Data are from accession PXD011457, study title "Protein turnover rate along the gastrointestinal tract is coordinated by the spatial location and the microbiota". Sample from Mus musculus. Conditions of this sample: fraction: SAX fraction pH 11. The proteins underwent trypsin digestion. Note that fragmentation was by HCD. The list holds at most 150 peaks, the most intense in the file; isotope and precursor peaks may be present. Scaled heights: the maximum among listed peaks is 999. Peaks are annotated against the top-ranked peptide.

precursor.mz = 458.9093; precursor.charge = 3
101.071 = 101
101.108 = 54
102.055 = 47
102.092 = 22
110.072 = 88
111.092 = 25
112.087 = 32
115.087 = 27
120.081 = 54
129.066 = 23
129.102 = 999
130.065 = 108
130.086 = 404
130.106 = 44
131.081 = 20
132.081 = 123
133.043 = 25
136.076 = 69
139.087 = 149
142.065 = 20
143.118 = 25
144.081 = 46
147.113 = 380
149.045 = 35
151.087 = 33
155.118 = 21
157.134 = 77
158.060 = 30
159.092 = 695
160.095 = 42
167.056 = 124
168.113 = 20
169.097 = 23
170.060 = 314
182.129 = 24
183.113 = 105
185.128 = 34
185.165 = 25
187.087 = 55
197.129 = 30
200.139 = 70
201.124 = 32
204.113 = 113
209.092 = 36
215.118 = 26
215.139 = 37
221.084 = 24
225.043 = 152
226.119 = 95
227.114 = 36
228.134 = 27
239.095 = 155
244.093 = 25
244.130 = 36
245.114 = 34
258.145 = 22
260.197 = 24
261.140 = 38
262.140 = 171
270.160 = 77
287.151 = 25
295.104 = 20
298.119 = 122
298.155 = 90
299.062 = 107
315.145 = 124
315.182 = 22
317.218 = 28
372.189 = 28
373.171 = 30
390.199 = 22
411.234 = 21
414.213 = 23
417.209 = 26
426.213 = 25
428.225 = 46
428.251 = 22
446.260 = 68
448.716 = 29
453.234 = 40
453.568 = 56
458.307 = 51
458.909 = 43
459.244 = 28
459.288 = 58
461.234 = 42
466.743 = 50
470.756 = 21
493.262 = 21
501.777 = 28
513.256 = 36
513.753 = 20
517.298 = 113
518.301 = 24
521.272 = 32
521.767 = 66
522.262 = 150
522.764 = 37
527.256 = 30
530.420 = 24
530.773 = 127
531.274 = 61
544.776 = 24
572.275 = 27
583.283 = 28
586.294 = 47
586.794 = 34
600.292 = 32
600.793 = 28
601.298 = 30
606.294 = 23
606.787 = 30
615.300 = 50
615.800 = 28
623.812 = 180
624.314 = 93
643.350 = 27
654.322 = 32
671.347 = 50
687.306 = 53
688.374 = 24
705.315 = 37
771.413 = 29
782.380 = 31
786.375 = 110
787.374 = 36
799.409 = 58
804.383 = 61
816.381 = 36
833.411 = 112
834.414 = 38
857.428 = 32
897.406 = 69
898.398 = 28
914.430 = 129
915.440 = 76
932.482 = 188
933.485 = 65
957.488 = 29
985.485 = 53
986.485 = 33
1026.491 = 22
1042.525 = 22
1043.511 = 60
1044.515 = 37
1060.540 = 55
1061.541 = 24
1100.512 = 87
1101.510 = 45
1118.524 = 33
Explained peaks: y1 +K = 147.113, y2 +D = 262.140, y3 +Q = 390.199, y4 +A = 461.234, y7 +SRE = 833.411, y7 2+ = 417.209, y8 +V = 932.482, y8 2+ = 466.743, y9 +Q = 1060.540, y9 2+ = 530.773, y10 2+ +W = 623.812, b2 +KW = 315.182, b8 2+ = 493.262, y1-H2O = 129.102, y1-NH3 = 130.086, y2-H2O = 244.130, y2-NH3 = 245.114, y3-H2O = 372.189, y3-NH3 = 373.171, y3-NH3 2+ = 187.087, y7-NH3 = 816.381, y9-H2O = 1042.525, y9-NH3 = 1043.511, y9-H2O 2+ = 521.767, y9-NH3 2+ = 522.262, y10-NH3 2+ = 615.300, b2-NH3 = 298.155, b3-NH3 = 426.213, b10-NH3 2+ = 606.294, a1 = 101.108, parent-NH3 3+ = 453.234, parent 3+ = 458.909, internal-WQV = 414.213, Q immonium = 101.071, E immonium = 102.055, R-NH3 immonium = 112.087, W immonium = 159.092, y1-H2O isotope = 130.106, W immonium isotope = 160.095, parent-NH3 3+ isotope = 453.568, parent 3+ isotope = 459.244, y9-NH3 2+ isotope = 522.764, y9 2+ isotope = 531.274, y10-NH3 2+ isotope = 615.800, y10 2+ isotope = 624.314, y7 isotope = 834.414, y8 isotope = 933.485, y9-NH3 isotope = 1044.515, y9 isotope = 1061.541
Peptide: KWQVSREAQDK, probability 0.99
Modified residues: none | Calculated mass: 1373.7052 Da | Precursor error: +0.7 ppm | Explained intensity: 49% | Backbone bonds with an ion: 8 of 10 | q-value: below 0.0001 | Residues whose order the peaks leave open: S5-E7